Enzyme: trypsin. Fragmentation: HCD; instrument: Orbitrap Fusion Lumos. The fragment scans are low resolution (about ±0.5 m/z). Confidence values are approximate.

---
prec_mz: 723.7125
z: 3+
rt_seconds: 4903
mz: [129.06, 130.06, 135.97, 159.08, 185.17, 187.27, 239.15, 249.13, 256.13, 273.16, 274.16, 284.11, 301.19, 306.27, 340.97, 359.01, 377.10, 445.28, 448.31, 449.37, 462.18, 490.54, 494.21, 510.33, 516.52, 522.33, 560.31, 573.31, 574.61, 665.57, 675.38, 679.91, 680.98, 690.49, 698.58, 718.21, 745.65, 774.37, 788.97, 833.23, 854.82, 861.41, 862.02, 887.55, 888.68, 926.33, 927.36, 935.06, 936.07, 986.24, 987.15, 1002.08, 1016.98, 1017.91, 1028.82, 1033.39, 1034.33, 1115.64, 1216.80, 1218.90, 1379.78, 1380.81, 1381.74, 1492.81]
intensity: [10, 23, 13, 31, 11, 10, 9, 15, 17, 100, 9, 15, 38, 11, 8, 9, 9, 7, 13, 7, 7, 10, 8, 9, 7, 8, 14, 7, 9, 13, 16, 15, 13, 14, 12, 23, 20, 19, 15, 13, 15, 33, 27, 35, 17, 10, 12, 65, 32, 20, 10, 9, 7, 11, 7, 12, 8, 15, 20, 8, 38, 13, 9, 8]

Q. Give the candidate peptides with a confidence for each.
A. NWFGTAIYTEVIVDGEVKK
Probability correct: 99%
Competing matches: none

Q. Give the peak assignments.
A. 130.06 -> y1-NH3; 135.97 -> imm. Y; 159.08 -> imm. W; 273.16 -> a2; 284.11 -> b2-NH3; 301.19 -> b2; 448.31 -> b3; 494.21 -> y9^2; 522.33 -> y14^3; 560.31 -> y5; 675.38 -> y6; 690.49 -> y12^2; 698.58 -> b12^2; 774.37 -> y7; 833.23 -> y15^2; 861.41 -> y16^2; 887.55 -> y8; 888.68 -> y8 13C; 935.06 -> y17^2; 1115.64 -> y10; 1216.80 -> y11; 1379.78 -> y12; 1380.81 -> y12 13C; 1492.81 -> y13

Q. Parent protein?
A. NEDD4-like E3 ubiquitin-protein ligase WWP1 (Wwp1, Q8BZZ3), residues 34 to 52.

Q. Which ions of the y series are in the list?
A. y5, y6, y7, y8, y9, y10, y11, y12, y13, y14, y15, y16 and y17.

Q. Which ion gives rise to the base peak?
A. At m/z 273.16: a2, corresponding to the first 2 residues (NW), charge 1+, minus CO.